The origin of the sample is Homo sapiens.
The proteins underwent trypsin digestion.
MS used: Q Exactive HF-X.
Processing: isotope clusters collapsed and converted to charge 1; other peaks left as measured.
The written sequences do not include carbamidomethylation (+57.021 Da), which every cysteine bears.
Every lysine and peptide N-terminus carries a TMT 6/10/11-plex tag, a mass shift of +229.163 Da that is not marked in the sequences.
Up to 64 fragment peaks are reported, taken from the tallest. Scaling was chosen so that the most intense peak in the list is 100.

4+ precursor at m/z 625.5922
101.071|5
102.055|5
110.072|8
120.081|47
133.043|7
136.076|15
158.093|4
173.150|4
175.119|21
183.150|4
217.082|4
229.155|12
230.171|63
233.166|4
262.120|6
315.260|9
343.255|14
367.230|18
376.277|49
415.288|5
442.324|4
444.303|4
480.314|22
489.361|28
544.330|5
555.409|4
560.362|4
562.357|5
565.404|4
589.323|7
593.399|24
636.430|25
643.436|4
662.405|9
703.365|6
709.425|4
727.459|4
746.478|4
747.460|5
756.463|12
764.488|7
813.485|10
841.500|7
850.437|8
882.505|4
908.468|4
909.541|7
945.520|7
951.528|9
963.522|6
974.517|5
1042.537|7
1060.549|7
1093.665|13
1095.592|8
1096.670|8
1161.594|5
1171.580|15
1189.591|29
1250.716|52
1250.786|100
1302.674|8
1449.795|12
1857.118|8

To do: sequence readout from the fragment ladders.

The precursor at m/z 625.5922 with charge 4+ has a neutral mass of 2498.340 Da.

Start at 19.018 (water plus a proton) and follow the y series from the C-terminus:
y1 376.277: +357.259 = K(+229.16)
y2 489.361: +113.084 = L/I
y3 636.430: +147.069 = F
y4 764.488: +128.058 = Q
MH+ exceeds the last y ion by 1734.86, corresponding to a gap (residues unknown)

b series (read from the N-terminus; start 1.007, a proton):
b1 367.230: +366.223 = H with the terminal +229.16
b2 480.314: +113.084 = L/I
b3 593.399: +113.085 = L/I
b4 756.463: +163.064 = Y
b5 813.485: +57.022 = G
b7 1060.549: +247.064 = maybe C(+57.02) + S; order not shown
b8 1189.591: +129.042 = E
b9 1302.674: +113.083 = L/I

The complement of y 764.488 lies 433.19 from b 1302.674: a gap (residues unknown)

Putting the steps together: HLLYG[gap 247.064]EL[gap 433.19]QFLK. This is not a full sequence. Read L as L or I.

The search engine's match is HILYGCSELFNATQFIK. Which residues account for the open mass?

247.064 = C[Carbamidomethyl]S (calculated 247.063)
433.19 = FNAT (calculated 433.196)
Peptide mass: 2498.340 Da (calculated).

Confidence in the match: near certain
Marked peaks:
imm Q 101.071
imm E 102.055
imm H 110.072
imm F 120.081
imm C(cam) 133.043
imm Y 136.076
internal SE 217.082
cleaved tag 230.171
internal FN 262.120
b1 367.230
y1 376.277
b2 480.314
y2 489.361
a3 565.404
b3 593.399
y3 636.430
y4-H2O 746.478
y4-NH3 747.460
b4 756.463
y4 764.488
b5 813.485
b7-H2O 1042.537
b7 1060.549
a8 1161.594
b8-H2O 1171.580
b8 1189.591
b9 1302.674